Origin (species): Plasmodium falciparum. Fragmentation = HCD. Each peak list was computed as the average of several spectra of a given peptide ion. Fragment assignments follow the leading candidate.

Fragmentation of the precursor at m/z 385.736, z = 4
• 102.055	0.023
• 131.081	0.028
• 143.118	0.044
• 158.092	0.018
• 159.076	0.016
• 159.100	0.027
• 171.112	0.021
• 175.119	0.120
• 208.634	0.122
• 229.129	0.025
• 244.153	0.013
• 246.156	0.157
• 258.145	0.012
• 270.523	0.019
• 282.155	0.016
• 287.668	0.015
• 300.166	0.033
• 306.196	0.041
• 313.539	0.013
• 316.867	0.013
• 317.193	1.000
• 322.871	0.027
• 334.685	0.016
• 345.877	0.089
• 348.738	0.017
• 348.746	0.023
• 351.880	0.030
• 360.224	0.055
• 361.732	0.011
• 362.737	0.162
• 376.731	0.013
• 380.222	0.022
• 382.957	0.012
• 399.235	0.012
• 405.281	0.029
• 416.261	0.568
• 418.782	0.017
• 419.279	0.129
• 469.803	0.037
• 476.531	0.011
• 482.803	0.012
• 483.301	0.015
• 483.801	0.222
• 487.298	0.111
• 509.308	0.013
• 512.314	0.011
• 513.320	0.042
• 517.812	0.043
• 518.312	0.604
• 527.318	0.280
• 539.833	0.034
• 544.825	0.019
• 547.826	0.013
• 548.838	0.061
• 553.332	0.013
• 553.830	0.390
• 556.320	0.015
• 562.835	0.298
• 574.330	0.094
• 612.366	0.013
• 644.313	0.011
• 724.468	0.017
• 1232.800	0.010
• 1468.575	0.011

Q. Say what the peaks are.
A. y1+ (175.119) | y2+ (246.156) | y3+ (317.193) | y3++ (159.100) | y4+ (416.261) | y4++ (208.634) | y5+ (487.298) | y5++ (244.153) | y6+ (574.330) | y6++ (287.668) | b3++ (306.196) | b4+ (724.468) | b4++ (362.737) | b5++ (419.279) | b6++ (483.801) | b6+++ (322.871) | b7++ (527.318) | b7+++ (351.880) | b8++ (562.835) | b9++ (612.366) | y1-NH3+ (158.092) | y2-NH3+ (229.129) | y3-NH3+ (300.166) | y4-NH3+ (399.235) | y6-H2O+ (556.320) | b7-H2O++ (518.312) | b8-H2O++ (553.830) | internal-SA-CO (131.081) | internal-GL-CO (143.118) | internal-SA (159.076) | internal-GL (171.112) | internal-SAV (258.145) | E immonium (102.055)

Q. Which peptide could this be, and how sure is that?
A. [iTRAQ4plex]-K[iTRAQ4plex]HGLLESAVAAR
Match probability: 99%
Next best: none